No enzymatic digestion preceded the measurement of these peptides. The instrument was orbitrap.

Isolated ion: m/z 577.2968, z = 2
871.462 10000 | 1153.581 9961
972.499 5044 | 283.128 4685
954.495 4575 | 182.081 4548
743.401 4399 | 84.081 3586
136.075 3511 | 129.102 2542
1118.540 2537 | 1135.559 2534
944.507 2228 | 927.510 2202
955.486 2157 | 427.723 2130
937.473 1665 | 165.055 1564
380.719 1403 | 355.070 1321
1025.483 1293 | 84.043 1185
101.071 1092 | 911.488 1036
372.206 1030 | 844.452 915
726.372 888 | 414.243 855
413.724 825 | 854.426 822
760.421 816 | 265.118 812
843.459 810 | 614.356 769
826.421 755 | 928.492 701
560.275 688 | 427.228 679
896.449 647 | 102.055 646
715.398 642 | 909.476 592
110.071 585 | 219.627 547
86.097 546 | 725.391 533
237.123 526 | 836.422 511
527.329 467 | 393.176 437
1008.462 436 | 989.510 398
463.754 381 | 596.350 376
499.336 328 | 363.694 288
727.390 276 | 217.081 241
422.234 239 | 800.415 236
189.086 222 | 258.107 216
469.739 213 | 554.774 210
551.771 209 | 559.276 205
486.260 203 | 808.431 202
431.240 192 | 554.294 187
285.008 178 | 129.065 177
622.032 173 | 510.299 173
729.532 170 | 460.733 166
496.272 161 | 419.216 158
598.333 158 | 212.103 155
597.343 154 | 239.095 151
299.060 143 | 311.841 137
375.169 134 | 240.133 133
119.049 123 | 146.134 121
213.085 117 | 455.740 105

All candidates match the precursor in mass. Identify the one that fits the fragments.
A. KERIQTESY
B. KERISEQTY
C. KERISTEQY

B
b and y ions matched to peaks: 6 for A, 11 for B and 9 for C.

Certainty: 0.99
Fragment ions: 182.08 = y1, 283.13 = y2, 896.45 = y7, 1025.48 = y8, 414.24 = b3, 527.33 = b4, 614.36 = b5, 743.40 = b6, 372.21 = b6^2+, 871.46 = b7, 972.50 = b8, 265.12 = y2-18, 393.18 = y3-18, 1008.46 = y8-17, 240.13 = b2-18, 510.30 = b4-17, 596.35 = b5-18, 597.34 = b5-17, 725.39 = b6-18, 726.37 = b6-17, 363.69 = b6-17^2+, 854.43 = b7-17, 427.23 = b7-18^2+, 427.72 = b7-17^2+, 954.50 = b8-18, 955.49 = b8-17, 499.34 = a4, 944.51 = a8, 1153.58 = p, 189.09 = int SE-28, 217.08 = int SE, 258.11 = int EQ, 84.04 = imm(E-18), 84.08 = imm(K-17), 86.10 = imm(L/I), 101.07 = imm(Q), 102.06 = imm(E), 136.08 = imm(Y)